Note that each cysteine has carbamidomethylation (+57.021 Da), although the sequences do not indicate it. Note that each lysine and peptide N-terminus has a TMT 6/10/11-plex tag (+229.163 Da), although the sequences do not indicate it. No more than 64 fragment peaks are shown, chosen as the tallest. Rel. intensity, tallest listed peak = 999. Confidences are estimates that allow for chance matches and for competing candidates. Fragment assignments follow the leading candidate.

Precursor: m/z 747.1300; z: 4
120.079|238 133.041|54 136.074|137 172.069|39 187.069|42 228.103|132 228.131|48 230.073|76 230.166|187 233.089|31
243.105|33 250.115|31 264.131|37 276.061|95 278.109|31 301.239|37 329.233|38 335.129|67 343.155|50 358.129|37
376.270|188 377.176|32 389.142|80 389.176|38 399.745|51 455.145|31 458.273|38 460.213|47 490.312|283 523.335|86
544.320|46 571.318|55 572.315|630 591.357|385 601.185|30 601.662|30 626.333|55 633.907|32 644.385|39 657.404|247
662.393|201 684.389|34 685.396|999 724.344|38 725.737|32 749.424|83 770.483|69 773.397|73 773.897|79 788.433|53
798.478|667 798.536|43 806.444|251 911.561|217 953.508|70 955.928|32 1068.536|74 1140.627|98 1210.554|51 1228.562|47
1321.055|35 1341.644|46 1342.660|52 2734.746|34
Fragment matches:
F immonium	120.079
C(cam) immonium	133.041
Y immonium	136.074
int(GN)	172.069
int(DA)	187.069
int(NI)	228.131
int(ND)	230.073
whole tag	230.166
int(AGN)	243.105
int(NY-CO)	250.115
int(CD)	276.061
int(NY)	278.109
a1	301.239
b1	329.233
int(GNY)	335.129
int(LND)	343.155
int(NDAG)	358.129
y1	376.270
int(NYV)	377.176
int(LCD)	389.142
b2	458.273
y2	490.312
a3	544.320
b3	572.315
y3	591.357
y4-H2O	644.385
a4	657.404
y4	662.393
b4	685.396
y5	749.424
a5	770.483
y6-H2O	788.433
b5	798.478
y6	806.444
b6	911.561
y7	953.508
y8	1068.536
b8	1140.627
y9-H2O	1210.554
y9	1228.562
y10	1341.644
Sequences that fit:
  VENILLNDAGNYVLCDFGSATNK (0.99)
Modifications: only the fixed ones
Explained intensity: 85%
Taxon: Mus musculus
Residues whose order the peaks leave open: N7-D8, A9-V13

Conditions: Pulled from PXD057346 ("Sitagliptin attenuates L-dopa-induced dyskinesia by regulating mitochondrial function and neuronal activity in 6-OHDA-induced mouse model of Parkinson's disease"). The analysed material came from Mus musculus. The sample: run type: fraction series; material: striatum; mixed conditions: vehicle + L-dopa and sitagliptin + L-dopa; fraction: fraction 09. Protease: trypsin. These are HCD spectra acquired on Orbitrap Exploris 240.